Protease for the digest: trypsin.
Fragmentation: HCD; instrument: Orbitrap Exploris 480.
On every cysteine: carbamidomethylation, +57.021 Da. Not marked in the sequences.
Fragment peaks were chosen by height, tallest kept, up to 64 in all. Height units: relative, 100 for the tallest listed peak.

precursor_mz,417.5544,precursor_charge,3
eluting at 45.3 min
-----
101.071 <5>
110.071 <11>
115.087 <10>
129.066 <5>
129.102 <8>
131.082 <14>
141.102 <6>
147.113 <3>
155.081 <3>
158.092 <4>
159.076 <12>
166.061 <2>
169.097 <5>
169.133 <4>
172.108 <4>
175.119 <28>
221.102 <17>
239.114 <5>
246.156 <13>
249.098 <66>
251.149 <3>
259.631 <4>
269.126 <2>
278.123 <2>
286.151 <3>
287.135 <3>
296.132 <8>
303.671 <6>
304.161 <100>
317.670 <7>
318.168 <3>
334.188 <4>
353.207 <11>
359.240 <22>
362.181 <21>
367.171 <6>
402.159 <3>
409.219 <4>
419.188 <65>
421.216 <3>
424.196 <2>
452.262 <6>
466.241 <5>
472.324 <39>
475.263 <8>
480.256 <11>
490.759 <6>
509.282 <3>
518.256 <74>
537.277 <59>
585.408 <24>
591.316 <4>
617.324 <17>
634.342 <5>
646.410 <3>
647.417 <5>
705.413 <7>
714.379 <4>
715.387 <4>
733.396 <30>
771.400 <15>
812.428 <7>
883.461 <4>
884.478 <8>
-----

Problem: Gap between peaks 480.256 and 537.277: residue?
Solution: The two peaks differ by 57.021; this matches glycine (G), residue mass 57.021.

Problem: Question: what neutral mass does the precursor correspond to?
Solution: 1249.641 Da, calculated as (m/z − 1.00728) × 3.

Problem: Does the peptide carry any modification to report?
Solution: No reportable modification.

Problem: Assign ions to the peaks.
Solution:
  101.071 a2
  110.071 imm(H)
  129.066 b2
  131.082 internal-GT-CO
  155.081 internal-GP
  158.092 y1-NH3
  159.076 internal-GT
  175.119 y1
  221.102 internal-TH-H2O
  239.114 internal-TH
  251.149 internal-HI
  259.631 y4++
  278.123 internal-GTH-H2O
  286.151 y2-H2O
  287.135 y2-NH3
  296.132 internal-GTH
  304.161 y2
  317.670 b7++
  367.171 b4
  402.159 y3-NH3
  409.219 internal-GTHI
  419.188 y3
  452.262 a5
  480.256 b5
  509.282 a6
  518.256 y4
  537.277 b6
  617.324 y5
  714.379 y6
  715.387 b8-H2O
  733.396 b8
  771.400 y7
  884.478 y8

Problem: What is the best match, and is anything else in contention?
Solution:
#1 AGTHIGPVVDER (confidence 99%)

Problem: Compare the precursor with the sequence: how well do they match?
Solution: Error in ppm: -0.1 (calculated m/z 417.5544).

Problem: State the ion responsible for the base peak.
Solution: m/z 304.161, ion y2, the last 2 residues (ER), charge 1+.

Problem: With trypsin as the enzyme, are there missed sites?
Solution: None present.